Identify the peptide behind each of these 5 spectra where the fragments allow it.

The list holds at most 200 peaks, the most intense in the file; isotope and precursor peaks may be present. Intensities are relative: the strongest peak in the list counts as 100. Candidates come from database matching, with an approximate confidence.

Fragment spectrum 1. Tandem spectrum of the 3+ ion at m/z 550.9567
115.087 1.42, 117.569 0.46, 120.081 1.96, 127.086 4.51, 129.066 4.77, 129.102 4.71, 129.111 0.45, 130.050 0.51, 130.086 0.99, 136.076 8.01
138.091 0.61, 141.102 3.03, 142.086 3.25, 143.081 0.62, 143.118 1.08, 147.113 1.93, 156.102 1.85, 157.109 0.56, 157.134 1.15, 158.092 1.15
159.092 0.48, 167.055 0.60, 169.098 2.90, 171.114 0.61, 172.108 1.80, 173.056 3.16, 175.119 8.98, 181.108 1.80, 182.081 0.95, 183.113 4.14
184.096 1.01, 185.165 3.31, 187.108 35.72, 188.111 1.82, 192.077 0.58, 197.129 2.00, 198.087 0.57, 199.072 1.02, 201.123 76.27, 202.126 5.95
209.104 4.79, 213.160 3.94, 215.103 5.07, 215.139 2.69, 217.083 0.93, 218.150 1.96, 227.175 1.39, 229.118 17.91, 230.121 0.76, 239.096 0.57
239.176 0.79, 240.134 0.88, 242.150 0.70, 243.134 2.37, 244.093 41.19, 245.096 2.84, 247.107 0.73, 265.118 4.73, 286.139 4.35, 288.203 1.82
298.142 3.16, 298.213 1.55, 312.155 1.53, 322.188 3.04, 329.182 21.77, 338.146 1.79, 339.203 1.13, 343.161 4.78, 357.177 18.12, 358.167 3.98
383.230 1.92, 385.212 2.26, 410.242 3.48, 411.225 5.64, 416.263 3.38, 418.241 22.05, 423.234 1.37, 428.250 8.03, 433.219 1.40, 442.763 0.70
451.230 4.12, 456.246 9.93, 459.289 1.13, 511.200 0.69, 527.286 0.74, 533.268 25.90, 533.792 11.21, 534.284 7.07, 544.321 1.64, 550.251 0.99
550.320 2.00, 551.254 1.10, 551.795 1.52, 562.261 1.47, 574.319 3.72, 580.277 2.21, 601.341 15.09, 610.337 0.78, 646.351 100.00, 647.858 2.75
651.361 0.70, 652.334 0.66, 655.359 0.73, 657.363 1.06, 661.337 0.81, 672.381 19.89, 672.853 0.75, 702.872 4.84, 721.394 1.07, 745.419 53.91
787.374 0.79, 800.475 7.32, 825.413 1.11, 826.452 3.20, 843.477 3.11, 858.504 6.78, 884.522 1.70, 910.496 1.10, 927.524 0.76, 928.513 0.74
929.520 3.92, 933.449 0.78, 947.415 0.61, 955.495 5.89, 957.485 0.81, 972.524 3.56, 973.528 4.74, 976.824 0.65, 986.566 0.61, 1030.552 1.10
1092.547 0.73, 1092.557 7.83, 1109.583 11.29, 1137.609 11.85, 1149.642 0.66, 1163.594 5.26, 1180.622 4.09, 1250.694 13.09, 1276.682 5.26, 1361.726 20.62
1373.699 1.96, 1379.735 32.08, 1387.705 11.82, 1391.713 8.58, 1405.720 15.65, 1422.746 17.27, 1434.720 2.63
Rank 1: DLELAHEK[Carbamyl]AGQQLR [very likely]
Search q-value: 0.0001
Peaks accounted for: y1 = 175.119; y2 = 288.203; y3 = 416.263; y4 = 544.321; y5 = 601.341; y6 = 672.381; y7 = 843.477; y8 = 972.524; y9 = 1109.583; y10 = 1180.622; y12 = 1422.746; b2 = 229.118; y1-H2O = 157.109; y1-NH3 = 158.092; y6-NH3 = 655.359; y7-NH3 = 826.452; y8-NH3 = 955.495; y9-NH3 = 1092.557; y10-NH3 = 1163.594; y11-NH3 = 1276.682; y12-NH3 = 1405.720; y12-H2O^2+ = 702.872; b6-H2O = 661.337; a2 = 201.123; LAH internal = 322.188; AHE internal = 338.146; ELAH internal = 451.230; a2 isotope = 202.126; b2 isotope = 230.121

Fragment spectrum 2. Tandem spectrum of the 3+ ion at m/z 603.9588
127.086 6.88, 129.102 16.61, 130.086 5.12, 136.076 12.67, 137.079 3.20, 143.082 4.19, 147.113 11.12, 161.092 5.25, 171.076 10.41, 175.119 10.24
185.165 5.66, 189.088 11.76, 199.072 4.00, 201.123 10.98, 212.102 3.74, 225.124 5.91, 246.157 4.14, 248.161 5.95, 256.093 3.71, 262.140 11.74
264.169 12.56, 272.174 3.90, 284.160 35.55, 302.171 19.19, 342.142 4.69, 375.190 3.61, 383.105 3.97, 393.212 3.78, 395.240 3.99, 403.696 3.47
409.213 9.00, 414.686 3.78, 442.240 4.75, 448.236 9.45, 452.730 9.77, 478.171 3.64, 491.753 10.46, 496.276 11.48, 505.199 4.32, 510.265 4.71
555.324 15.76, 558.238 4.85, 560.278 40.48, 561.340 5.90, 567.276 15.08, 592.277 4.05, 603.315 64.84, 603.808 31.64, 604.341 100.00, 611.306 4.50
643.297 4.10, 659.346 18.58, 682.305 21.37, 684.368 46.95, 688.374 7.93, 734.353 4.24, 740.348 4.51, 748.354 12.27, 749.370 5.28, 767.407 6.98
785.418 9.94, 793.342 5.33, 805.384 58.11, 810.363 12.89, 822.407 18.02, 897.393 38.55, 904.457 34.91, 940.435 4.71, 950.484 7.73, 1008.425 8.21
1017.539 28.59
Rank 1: LRD[Carbamidomethyl]LETQSQDGTFDK [toss-up]; else [Carbamidomethyl]-LRDLETQSQDGTFDK [long shot]
Peaks accounted for for the first candidate: y1 = 147.113; y2 = 262.140; y3 = 409.213; y5 = 567.276; y6 = 682.305; y7 = 810.363; y8 = 897.393; b3 = 442.240; b4 = 555.324; b5 = 684.368; b6 = 785.418; b6^2+ = 393.212; y1-H2O = 129.102; y1-NH3 = 130.086; y7-NH3 = 793.342; y9-NH3 = 1008.425; b2-NH3^2+ = 127.086; b6-H2O = 767.407; b7-H2O^2+ = 448.236; b8-H2O^2+ = 491.753

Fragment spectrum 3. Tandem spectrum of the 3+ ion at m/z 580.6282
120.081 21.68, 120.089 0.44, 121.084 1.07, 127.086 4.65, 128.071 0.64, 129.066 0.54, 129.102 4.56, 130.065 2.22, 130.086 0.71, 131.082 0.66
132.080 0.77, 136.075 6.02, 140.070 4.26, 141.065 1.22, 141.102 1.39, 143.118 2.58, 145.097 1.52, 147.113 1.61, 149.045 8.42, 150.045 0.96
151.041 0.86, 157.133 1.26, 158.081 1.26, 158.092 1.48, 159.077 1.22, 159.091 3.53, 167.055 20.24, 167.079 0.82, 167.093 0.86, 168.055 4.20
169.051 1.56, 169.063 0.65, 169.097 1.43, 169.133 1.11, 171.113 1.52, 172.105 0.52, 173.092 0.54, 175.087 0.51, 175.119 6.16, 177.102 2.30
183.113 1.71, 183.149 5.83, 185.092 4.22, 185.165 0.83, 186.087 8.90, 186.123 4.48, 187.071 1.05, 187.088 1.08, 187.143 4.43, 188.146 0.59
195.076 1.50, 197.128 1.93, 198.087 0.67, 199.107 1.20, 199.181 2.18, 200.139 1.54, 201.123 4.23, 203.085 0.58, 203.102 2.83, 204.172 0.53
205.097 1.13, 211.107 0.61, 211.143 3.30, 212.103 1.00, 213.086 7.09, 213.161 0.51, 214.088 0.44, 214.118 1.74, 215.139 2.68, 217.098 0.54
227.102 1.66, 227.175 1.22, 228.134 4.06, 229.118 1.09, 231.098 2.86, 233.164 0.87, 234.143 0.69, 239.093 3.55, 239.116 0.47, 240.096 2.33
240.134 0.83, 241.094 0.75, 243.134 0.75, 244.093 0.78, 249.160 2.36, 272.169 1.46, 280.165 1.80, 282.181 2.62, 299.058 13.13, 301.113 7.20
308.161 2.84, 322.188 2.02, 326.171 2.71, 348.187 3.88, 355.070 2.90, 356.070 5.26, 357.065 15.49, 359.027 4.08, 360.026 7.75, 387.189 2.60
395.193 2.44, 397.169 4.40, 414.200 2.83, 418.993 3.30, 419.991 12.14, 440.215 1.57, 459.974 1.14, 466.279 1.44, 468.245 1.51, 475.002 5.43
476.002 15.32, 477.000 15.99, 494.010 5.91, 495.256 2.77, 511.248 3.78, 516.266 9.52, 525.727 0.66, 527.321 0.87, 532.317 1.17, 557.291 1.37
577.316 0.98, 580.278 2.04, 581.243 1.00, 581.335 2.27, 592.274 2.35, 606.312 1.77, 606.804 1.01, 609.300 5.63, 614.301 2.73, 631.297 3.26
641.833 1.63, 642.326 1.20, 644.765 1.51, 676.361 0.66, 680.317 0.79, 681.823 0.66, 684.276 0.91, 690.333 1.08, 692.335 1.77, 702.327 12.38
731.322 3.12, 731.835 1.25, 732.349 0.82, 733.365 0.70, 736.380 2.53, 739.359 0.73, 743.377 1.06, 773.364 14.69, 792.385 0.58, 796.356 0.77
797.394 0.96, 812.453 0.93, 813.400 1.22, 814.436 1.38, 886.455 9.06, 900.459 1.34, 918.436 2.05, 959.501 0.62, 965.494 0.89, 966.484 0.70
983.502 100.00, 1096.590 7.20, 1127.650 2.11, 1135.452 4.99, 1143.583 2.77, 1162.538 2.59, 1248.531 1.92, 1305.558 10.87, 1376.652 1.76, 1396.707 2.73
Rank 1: ETLNADIPLAADH[Carbamidomethyl]FR [very likely]
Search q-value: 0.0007
Peaks accounted for: y1 = 175.119; y2 = 322.188; y3 = 516.266; y4 = 631.297; y5 = 702.327; y6 = 773.364; y6^2+ = 387.189; y7 = 886.455; y8 = 983.502; y9 = 1096.590; y10^2+ = 606.312; y11^2+ = 641.833; y12 = 1396.707; b2 = 231.098; y1-NH3 = 158.092; y8-H2O = 965.494; y8-NH3 = 966.484; y12-NH3^2+ = 690.333; y14-NH3^2+ = 797.394; b2-H2O = 213.086; b3-H2O = 326.171; b4-H2O = 440.215; b5-H2O = 511.248; b7-H2O = 739.359; a2 = 203.102; PLA internal = 282.181; NAD internal = 301.113; LNAD internal = 414.200; PLAAD internal = 468.245; imm. F = 120.081; imm. F isotope = 121.084; b2-H2O isotope = 214.088

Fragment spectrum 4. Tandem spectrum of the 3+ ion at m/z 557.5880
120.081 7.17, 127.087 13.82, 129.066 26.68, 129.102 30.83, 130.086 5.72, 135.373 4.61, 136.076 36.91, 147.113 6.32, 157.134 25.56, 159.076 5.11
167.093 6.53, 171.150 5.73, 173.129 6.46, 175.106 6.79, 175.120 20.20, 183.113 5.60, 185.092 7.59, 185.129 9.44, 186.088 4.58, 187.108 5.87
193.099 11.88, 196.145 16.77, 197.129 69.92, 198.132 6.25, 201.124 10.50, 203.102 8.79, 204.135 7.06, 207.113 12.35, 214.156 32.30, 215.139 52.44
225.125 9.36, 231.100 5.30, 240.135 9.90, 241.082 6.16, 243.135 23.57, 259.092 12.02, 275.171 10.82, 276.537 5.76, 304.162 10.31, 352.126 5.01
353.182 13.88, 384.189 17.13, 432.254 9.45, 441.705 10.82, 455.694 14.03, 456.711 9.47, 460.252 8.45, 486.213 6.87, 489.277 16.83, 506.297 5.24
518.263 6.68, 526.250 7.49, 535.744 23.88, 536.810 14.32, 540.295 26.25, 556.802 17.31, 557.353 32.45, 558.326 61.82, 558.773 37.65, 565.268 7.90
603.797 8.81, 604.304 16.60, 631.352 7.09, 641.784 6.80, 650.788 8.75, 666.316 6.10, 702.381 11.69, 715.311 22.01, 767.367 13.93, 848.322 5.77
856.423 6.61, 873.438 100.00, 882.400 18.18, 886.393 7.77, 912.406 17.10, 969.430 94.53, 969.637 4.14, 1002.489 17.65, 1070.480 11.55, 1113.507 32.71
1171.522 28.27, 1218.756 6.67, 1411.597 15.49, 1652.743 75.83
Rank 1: QIEETTSDYDRE[Carbamidomethyl]K [toss-up]; else QIEETTSDYD[Carbamidomethyl]REK [long shot]
Peaks accounted for for the first candidate: y1 = 147.113; y2^2+ = 167.093; y3 = 489.277; y4 = 604.304; y5 = 767.367; y5^2+ = 384.189; y6 = 882.400; y6^2+ = 441.705; y7 = 969.430; y8 = 1070.480; y8^2+ = 535.744; y9 = 1171.522; y10^2+ = 650.788; y11^2+ = 715.311; y1-H2O = 129.102; y1-NH3 = 130.086; y10-H2O^2+ = 641.784; y11-H2O = 1411.597; b2-NH3 = 225.125; b3-H2O = 353.182; b8-H2O = 886.393; a2 = 214.156; imm. Y = 136.076

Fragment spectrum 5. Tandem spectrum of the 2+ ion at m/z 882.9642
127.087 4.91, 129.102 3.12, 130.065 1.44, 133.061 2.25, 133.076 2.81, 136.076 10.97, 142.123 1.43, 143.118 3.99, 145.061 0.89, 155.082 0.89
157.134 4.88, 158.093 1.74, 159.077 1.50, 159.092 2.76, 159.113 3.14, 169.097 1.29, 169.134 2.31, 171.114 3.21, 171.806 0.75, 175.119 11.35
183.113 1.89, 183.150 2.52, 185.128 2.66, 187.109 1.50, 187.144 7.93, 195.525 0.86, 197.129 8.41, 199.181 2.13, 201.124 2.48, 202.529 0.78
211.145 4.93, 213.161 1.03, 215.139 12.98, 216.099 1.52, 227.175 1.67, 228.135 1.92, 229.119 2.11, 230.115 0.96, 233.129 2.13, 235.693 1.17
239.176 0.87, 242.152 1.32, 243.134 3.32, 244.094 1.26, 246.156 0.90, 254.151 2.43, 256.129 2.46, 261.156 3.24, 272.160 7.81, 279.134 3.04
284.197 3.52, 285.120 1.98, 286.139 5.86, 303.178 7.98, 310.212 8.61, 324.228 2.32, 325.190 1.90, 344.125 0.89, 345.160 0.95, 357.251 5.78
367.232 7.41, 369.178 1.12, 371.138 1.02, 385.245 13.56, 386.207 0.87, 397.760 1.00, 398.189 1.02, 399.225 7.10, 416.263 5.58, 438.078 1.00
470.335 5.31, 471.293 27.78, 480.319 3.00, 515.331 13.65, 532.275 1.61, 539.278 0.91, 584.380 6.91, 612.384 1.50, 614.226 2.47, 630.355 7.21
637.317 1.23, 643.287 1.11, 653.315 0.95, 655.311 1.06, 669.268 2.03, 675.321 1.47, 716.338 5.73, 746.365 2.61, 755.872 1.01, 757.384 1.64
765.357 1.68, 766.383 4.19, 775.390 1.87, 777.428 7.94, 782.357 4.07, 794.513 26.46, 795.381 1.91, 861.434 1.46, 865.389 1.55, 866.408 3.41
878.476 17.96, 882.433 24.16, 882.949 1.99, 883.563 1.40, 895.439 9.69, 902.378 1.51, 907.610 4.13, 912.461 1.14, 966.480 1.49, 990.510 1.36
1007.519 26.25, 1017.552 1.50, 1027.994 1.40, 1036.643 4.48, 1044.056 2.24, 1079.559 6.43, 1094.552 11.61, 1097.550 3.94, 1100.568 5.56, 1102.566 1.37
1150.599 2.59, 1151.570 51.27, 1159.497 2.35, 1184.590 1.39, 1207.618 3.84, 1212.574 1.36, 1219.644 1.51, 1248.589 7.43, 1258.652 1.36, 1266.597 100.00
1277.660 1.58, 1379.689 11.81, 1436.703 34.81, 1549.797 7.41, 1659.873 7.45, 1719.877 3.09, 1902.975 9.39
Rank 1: LTLGIDGSETFDVLGAR via the M+1 peak [near certain]
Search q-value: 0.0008
Peaks accounted for: y1 = 175.119; y2 = 246.156; y3 = 303.178; y4 = 416.263; y5 = 515.331; y6 = 630.355; y7 = 777.428; y8 = 878.476; y9 = 1007.519; y10 = 1094.552; y11 = 1151.570; y12 = 1266.597; y13 = 1379.689; y14 = 1436.703; y15 = 1549.797; y15^2+ = 775.390; b2 = 215.139; b4 = 385.245; y1-NH3 = 158.093; y12-H2O = 1248.589; b2-H2O = 197.129; b3-H2O = 310.212; b4-H2O = 367.232; b5-H2O = 480.319; a2 = 187.144; a4 = 357.251; LG-CO internal = 143.118; GS internal = 145.061; LG internal = 171.114; ID-CO internal = 201.124; VL internal = 213.161; ID internal = 229.119; LGA internal = 242.152; TLG-H2O internal = 254.151; TLG internal = 272.160; LGI internal = 284.197; GID internal = 286.139; LGID internal = 399.225

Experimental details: Species sampled: Pseudomonas aeruginosa BWHPSA046. The peptides come from proteins digested with trypsin. The peptides were measured on Q Exactive Plus. Charge deconvolution was applied to those fragments whose charge was readable.